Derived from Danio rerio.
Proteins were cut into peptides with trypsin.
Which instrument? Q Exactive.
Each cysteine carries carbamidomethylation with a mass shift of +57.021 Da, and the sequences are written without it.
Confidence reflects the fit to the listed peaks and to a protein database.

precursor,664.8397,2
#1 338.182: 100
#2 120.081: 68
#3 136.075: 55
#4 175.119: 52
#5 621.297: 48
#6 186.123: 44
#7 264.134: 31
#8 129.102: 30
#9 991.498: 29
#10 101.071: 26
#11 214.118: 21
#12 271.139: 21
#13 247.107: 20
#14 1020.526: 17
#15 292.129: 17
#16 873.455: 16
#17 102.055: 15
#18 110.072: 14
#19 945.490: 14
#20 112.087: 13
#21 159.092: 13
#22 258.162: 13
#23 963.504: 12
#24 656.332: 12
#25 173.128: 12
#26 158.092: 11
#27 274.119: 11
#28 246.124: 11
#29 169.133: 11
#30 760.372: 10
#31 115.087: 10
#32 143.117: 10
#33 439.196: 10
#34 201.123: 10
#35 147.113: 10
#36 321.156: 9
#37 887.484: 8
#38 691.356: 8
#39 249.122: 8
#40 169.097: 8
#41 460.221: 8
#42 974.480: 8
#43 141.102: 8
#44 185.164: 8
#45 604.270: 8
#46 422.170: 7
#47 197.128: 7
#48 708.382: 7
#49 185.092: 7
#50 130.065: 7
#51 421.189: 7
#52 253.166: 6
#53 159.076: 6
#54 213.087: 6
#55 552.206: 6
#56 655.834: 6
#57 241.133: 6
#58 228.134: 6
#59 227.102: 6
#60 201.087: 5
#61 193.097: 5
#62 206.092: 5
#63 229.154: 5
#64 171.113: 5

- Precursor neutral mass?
  Take the m/z, subtract 1.00728, multiply what remains by 2, and you get 1327.665 Da.

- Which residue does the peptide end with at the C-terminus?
  Arginine [R].

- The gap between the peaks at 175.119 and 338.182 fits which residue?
  gap=163.063; residue=tyrosine (Y); residue mass=163.063

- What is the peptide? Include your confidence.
  1. QYFLRPGEYR (prob. 0.99)

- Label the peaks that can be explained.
  - 101.071: a1+
- 102.055: immonium E
- 112.087: immonium R-NH3
- 120.081: immonium F
- 136.075: immonium Y
- 158.092: y1-NH3+
- 175.119: y1+
- 264.134: a2+
- 274.119: b2-H2O+
- 292.129: b2+
- 321.156: y2-NH3+
- 338.182: y2+
- 421.189: b3-H2O+
- 422.170: b3-NH3+
- 439.196: b3+
- 604.270: y5-NH3+
- 621.297: y5+
- 655.834: prec-H2O++
- 656.332: prec-NH3++
- 691.356: b5-NH3+
- 708.382: b5+
- 760.372: y6-NH3+
- 873.455: y7-NH3+
- 963.504: a8+
- 974.480: b8-NH3+
- 991.498: b8+
- 1020.526: y8-NH3+